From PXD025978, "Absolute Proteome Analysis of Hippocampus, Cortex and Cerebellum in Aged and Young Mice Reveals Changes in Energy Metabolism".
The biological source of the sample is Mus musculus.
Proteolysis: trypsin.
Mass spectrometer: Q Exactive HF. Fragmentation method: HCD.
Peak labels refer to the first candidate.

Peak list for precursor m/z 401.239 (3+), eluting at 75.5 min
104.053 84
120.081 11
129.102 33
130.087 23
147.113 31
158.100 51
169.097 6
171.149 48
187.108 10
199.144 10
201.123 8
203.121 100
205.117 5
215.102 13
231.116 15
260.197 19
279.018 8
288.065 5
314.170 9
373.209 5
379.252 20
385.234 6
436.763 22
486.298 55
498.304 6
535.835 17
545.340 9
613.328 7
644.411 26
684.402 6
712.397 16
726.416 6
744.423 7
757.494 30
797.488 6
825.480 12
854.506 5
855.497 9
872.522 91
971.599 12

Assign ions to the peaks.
{"104.053": "imm(M)", "129.102": "y1-H2O+", "130.087": "y1-NH3+", "147.113": "y1+", "171.149": "int(VV-CO)", "187.108": "int(VD-CO)", "199.144": "int(VV)", "203.121": "a2+", "215.102": "int(VD)", "231.116": "b2+", "260.197": "y2+", "314.170": "int(VVD)", "379.252": "y6++", "436.763": "y7++", "486.298": "y8++", "498.304": "int(IVRE)", "535.835": "y9++", "545.340": "y4+", "644.411": "y5+", "757.494": "y6+", "854.506": "y7-H2O+", "855.497": "y7-NH3+", "872.522": "y7+", "971.599": "y8+"}

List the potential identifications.
MVVDIVRELK
How sure: very high

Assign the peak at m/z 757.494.
The signal at m/z 757.494 corresponds to y6+, namely the last 6 residues (IVRELK), charge 1+.

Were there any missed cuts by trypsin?
n = 1; after R7.

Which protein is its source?
Pyridoxal kinase (Pdxk, Q8K183), residues 93 to 102.

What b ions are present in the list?
b2.